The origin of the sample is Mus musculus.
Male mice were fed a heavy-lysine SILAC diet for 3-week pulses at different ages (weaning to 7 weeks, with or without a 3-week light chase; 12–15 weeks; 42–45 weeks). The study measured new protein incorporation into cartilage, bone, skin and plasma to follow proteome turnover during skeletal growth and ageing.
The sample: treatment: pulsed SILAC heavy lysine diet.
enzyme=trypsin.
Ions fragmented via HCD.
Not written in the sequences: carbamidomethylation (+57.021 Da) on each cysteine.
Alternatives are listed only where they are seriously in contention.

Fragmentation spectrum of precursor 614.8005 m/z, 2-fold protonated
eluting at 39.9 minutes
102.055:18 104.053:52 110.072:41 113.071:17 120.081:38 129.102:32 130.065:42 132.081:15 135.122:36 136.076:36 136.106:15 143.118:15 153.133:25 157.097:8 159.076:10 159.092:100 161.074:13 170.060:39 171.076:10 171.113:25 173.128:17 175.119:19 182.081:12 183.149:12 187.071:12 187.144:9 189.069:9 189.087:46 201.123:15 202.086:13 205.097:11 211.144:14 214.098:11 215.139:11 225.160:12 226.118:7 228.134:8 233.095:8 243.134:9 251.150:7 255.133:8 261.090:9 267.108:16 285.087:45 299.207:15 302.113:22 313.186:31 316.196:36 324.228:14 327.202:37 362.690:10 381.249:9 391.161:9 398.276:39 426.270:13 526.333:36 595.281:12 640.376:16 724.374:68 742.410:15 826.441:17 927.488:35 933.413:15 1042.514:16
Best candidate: WDTGENPIYK(+6)
Assignment confidence: 99%
Bond coverage: 7 of 9; Protein: Integrin beta-1 (Itgb1, P09055); Neutral mass: 1227.586 Da; Order not shown by the fragments: G4-E5, P7-I8
Assignments: 153.133 = y1; 316.196 = y2; 526.333 = y4; 640.376 = y5; 826.441 = y7; 927.488 = y8; 1042.514 = y9; 302.113 = b2; 135.122 = y1-H2O; 136.106 = y1-NH3; 102.055 = Imm-E; 136.076 = Imm-Y; 159.092 = Imm-W